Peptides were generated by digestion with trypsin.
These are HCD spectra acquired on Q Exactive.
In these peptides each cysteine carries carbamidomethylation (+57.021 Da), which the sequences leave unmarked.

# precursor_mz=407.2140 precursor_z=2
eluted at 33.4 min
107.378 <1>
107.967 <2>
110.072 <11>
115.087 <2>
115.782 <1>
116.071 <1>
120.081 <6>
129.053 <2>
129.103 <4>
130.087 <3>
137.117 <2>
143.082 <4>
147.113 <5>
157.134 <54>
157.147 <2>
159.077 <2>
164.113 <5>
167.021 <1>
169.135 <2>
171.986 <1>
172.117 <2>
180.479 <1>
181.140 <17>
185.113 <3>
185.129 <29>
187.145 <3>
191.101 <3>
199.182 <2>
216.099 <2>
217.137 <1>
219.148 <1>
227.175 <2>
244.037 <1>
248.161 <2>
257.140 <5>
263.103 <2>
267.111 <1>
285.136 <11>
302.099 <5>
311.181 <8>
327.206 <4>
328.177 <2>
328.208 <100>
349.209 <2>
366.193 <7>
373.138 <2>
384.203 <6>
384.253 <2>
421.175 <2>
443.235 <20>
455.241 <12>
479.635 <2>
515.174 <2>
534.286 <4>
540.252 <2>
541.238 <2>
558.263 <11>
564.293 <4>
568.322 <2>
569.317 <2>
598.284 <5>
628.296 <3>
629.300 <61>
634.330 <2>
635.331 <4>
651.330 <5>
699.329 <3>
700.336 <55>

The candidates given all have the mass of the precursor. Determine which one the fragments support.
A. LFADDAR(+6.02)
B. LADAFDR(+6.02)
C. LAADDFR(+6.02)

Chosen: C (LAADDFR(+6.02)).

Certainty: very high, 99%
Marked peaks: y1+ (181.140) | y2+ (328.208) | y3+ (443.235) | y4+ (558.263) | y5+ (629.300) | y6+ (700.336) | b2+ (185.129) | y1-NH3+ (164.113) | y2-NH3+ (311.181) | y4-H2O+ (540.252) | y4-NH3+ (541.238) | a2+ (157.134) | internal-AA-CO (115.087) | internal-AA (143.082) | internal-DF (263.103) | internal-ADD (302.099) | internal-AADD (373.138) | imm F (120.081)